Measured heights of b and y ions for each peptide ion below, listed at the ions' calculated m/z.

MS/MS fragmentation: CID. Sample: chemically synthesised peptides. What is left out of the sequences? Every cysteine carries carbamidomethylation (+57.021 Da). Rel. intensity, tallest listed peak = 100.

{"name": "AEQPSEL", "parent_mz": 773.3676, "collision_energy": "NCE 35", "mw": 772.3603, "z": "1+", "mz_array": [261.145,329.146,348.177,445.229,513.230,573.288,642.273,702.330], "intensity_array": [1.0,3.0,1.0,100.0,3.0,20.0,54.0,1.0], "ann": ["y2","b3","y3","y4","b5","y5","b6","y6"]}

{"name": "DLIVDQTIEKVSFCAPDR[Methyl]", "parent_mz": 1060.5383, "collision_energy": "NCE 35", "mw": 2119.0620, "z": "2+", "mz_array": [342.202,401.214,441.271,472.251,547.277,556.298,632.282,668.340,671.367,684.356,779.350,782.893,785.404,840.406,860.435,866.383,889.941,898.488,908.961,946.483,965.451,966.475,1003.025,1027.531,1093.546,1155.626,1222.589,1254.694,1335.673,1341.726,1436.720,1488.794,1564.779,1648.825,1679.806,1719.862,1778.874,1931.942], "intensity_array": [2.0,7.0,2.0,7.0,3.0,3.0,10.0,2.0,2.0,2.0,19.0,20.0,8.0,12.0,2.0,100.0,17.0,4.0,3.0,9.0,54.0,9.0,22.0,17.0,44.0,3.0,51.0,34.0,29.0,3.0,20.0,3.0,9.0,2.0,19.0,2.0,7.0,10.0], "ann": ["b3","y3","b4","y4","y9²⁺","b5","y5","y11²⁺","b12²⁺","b6","y6","y13²⁺","b7","y14²⁺","b15²⁺","y7","y15²⁺","b8","b16²⁺","y16²⁺","y8","b17²⁺","y17²⁺","b9","y9","b10","y10","b11","y11","b12","y12","b13","y13","b14","y14","b15","y15","b17"]}

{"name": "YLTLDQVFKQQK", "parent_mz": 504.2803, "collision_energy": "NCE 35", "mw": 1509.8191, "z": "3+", "mz_array": [277.155,378.202,453.264,510.777,567.319,617.843,674.385], "intensity_array": [9.0,1.0,2.0,2.0,7.0,100.0,6.0], "ann": ["b2","b3","y7²⁺","y8²⁺","y9²⁺","y10²⁺","y11²⁺"]}

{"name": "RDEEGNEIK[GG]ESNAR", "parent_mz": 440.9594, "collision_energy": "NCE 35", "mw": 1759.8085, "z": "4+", "mz_array": [175.119,180.603,201.093,224.119,246.156,265.614,272.135,273.475,288.640,294.125,311.170,351.146,354.184,360.199,392.199,395.855,401.178,409.709,411.206,415.667,447.231,454.220,466.251,467.880,472.209,497.234,505.894,530.221,530.773,535.576,576.274,587.242,587.794,593.278,616.305,657.800,680.826,701.285,830.328,943.412], "intensity_array": [3.0,2.0,1.0,7.0,11.0,7.0,10.0,2.0,6.0,15.0,3.0,21.0,11.0,26.0,18.0,42.0,50.0,100.0,11.0,62.0,25.0,5.0,62.0,11.0,20.0,3.0,7.0,31.0,45.0,13.0,29.0,17.0,22.0,15.0,16.0,9.0,1.0,10.0,13.0,2.0], "ann": ["y1","y3²⁺","b3²⁺","y4²⁺","y2","b4²⁺","b2","y6³⁺","y5²⁺","b5²⁺","y7³⁺","b6²⁺","y8³⁺","y3","y9³⁺","b9³⁺","b3","y6²⁺","y10³⁺","b7²⁺","y4","y11³⁺","y7²⁺","b11³⁺","b8²⁺","y12³⁺","b12³⁺","b4","y8²⁺","y13³⁺","y5","b5","y9²⁺","b9²⁺","y10²⁺","b10²⁺","y11²⁺","b6","b7","b8"]}

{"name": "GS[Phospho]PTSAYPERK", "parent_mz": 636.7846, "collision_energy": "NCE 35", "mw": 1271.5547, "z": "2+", "mz_array": [303.214,425.725,432.257,510.160,524.775,529.309,563.732,581.197,608.274,692.373,744.260,763.410,850.442,951.489,970.355,1126.456], "intensity_array": [11.0,1.0,1.0,1.0,100.0,26.0,3.0,1.0,2.0,9.0,2.0,6.0,5.0,3.0,3.0,1.0], "ann": ["y2","y7²⁺","y3","b5","y9²⁺","y4","b10²⁺","b6","y10²⁺","y5","b7","y6","y7","y8","b9","b10"]}

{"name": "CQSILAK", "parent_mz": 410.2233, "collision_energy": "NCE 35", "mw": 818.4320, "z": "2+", "mz_array": [147.113,218.150,289.096,331.234,376.129,444.318,489.213,531.350,602.297,659.409,673.334], "intensity_array": [16.1,25.8,32.3,35.5,6.5,12.9,3.2,100.0,6.5,6.5,9.7], "ann": ["y1","y2","b2","y3","b3","y4","b4","y5","b5","y6","b6"]}

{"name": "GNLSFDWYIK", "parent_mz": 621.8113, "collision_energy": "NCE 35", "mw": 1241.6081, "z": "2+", "mz_array": [260.197,285.156,362.687,372.188,423.260,519.256,536.279,593.301,609.340,634.283,724.366,820.362,871.435,958.467,983.426,1071.551,1096.510], "intensity_array": [5.0,16.0,1.0,14.0,14.0,6.0,29.0,12.0,15.0,3.0,28.0,7.0,69.0,100.0,3.0,18.0,14.0], "ann": ["y2","b3","y5²⁺","b4","y3","b5","y8²⁺","y9²⁺","y4","b6","y5","b7","y6","y7","b8","y8","b9"]}